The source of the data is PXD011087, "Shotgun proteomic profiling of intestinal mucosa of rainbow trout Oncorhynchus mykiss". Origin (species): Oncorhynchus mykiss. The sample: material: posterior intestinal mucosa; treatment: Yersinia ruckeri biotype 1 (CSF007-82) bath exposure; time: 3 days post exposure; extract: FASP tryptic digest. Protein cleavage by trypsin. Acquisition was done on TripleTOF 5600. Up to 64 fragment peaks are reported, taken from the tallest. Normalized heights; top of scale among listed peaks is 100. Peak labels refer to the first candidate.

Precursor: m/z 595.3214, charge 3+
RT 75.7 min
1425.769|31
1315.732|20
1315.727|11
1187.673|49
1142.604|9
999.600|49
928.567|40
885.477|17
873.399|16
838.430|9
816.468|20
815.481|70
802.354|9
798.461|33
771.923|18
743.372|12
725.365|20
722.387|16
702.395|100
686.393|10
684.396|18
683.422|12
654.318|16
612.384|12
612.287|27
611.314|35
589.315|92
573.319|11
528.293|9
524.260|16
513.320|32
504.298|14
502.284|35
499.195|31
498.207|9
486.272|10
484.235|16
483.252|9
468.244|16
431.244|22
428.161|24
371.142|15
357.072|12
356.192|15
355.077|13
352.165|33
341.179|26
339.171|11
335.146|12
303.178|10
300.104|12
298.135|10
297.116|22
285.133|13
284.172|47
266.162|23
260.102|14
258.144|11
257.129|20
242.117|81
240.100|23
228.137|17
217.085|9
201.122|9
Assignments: 284.172 -> y2 +HK, 431.244 -> y3 +F, 502.284 -> y4 +A, 589.315 -> y5 +S, 702.395 -> y6 +I, 815.481 -> y7 +L, 928.567 -> y8 +L, 999.600 -> y9 +A, 1187.673 -> y11 +GM, 1315.727 -> y12 +Q, 722.387 -> y13^2+ +Q, 771.923 -> y14^2+ +V, 242.117 -> b2 +(+42.01)-AQ, 341.179 -> b3 +V, 654.318 -> b6 +QQG, 266.162 -> y2-H2O, 684.396 -> y6-H2O, 798.461 -> y7-NH3, 1425.769 -> y13-H2O, 201.122 -> internal-IS, 228.137 -> internal-QV, 285.133 -> internal-FH, 356.192 -> internal-QVQ
Possible peptides:
1. (+42.01)-AQVQQGMALLISAFHK (0.99)
Elemental formula: C80H130N22O22S | Mass error: -1.5 ppm | Share of listed intensity explained: 56% | Protein match: Protein S100 (s10i, A0A8C7LS66)